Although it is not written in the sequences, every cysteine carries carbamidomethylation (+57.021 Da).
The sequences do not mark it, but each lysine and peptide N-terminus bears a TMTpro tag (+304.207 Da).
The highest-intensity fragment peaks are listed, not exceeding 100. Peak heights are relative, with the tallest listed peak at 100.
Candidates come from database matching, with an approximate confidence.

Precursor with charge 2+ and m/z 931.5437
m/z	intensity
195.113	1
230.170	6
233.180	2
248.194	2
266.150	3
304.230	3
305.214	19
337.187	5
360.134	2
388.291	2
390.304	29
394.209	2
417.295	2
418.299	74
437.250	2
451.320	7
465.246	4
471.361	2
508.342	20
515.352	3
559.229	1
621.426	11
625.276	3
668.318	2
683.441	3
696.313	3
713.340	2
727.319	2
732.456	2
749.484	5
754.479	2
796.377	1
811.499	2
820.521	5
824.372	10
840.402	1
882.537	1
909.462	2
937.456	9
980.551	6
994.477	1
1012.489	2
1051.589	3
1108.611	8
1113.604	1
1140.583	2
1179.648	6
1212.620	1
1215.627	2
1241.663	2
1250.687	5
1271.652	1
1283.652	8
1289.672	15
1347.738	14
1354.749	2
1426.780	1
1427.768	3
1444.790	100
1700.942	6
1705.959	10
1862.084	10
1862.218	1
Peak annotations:
y1: 451.320
y2: 508.342
y3: 621.426
y4: 749.484
y5: 820.521
y6: 980.551
y7: 1051.589
y8: 1108.611
y9: 1179.648
y10: 1250.687
y11: 1347.738
y12: 1444.790
b1: 418.299
b2: 515.352
b4: 683.441
b5: 754.479
b6: 811.499
b7: 882.537
b9: 1113.604
b10: 1241.663
b11: 1354.749
y4-NH3: 732.456
y12-NH3: 1427.768
a1: 390.304
precursor: 1862.084
PP internal: 195.113
PPA internal: 266.150
PPAA internal: 337.187
CAQ internal: 360.134
PPAAG internal: 394.209
PPAAGA internal: 465.246
intact tag: 305.214
First choice: LPPAAGACAQIGK, probability 99%
Chemical formula: C70[13C]14H142N18[15N]4O22S
Monoisotopic mass: 1861.0741 Da
Bond coverage: 12 of 12
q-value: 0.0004
Source protein: Zyxin (ZYX, A0A9F2QBF9)
Organism: Python bivittatus

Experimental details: Source organism: Python bivittatus. Experimental condition: material: heart ventricle tissue; mixed: pooled feeding timepoints (TMT multiplex). The proteins had been digested by trypsin. The instrument was Q Exactive HF-X. The software merged each recognised isotope cluster into one peak at charge 1.